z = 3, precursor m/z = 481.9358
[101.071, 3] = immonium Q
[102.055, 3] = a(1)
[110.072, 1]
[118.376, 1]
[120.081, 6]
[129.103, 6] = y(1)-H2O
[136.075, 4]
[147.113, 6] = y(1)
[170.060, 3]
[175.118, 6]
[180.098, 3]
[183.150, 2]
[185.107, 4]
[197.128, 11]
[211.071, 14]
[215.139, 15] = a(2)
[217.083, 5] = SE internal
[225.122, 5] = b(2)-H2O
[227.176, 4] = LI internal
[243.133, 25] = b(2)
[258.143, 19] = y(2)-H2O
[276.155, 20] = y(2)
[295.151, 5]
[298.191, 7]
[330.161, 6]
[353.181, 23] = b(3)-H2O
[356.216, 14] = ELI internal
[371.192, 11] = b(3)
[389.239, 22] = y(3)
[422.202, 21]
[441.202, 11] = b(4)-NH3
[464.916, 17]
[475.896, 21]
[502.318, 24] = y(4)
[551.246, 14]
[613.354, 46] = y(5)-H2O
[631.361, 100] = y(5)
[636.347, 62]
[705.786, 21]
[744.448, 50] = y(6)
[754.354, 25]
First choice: ELQSELIELLEK
Estimated confidence: near certain
Cleavages seen: 8 of 11 | Order taken from the database: E1-L2, S4-L6

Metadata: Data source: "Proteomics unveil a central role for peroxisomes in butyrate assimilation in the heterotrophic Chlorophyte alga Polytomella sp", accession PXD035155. Biological source: Polytomella sp. SAG 198.80. Sample details: strain: SAG 198.80; material: cells; medium: HBP medium with butyrate (1 gC/L); time: exponential growth phase. The digestion used trypsin. Spectrometer: Q Exactive HF.